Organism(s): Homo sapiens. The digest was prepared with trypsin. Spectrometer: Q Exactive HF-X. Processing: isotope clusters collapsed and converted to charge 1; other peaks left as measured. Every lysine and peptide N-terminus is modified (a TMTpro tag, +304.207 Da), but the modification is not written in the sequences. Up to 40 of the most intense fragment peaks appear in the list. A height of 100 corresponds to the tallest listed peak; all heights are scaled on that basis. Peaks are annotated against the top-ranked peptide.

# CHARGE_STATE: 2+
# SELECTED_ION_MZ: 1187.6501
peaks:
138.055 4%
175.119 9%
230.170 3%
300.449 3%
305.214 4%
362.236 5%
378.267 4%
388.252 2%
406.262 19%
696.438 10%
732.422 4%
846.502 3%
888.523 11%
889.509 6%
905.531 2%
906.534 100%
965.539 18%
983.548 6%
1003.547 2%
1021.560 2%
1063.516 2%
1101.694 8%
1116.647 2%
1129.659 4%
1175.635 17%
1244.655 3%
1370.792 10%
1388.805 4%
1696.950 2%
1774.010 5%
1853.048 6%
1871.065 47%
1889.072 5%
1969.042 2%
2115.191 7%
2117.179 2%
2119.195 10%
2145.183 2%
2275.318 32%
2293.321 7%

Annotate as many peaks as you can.
ion	m/z
y1	175.119
y5	906.534
y6	1021.560
y8	1175.635
y12	1969.042
b1	406.262
y5-H2O	888.523
y5-NH3	889.509
y6-H2O	1003.547
y9-H3PO4	1244.655
y11-H3PO4	1774.010
y12-H3PO4	1871.065
b5-H3PO4	1101.694
b8-H3PO4	1370.792
a1	378.267
DPSK internal	732.422
intact tag	305.214

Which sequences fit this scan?
TPPKS[Phospho]PGDPSKDR
Posterior probability: 0.99
Alternatives: none found

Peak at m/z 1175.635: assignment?
The annotation at m/z 1175.635 is y8, which stands for the last 8 residues (PGDPSKDR), charge 1+.

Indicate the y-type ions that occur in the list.
y1, y5, y6, y8 and y12.

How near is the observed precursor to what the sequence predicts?
By calculation the m/z is 1187.6510, which means an error of -0.8 ppm.

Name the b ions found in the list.
b1.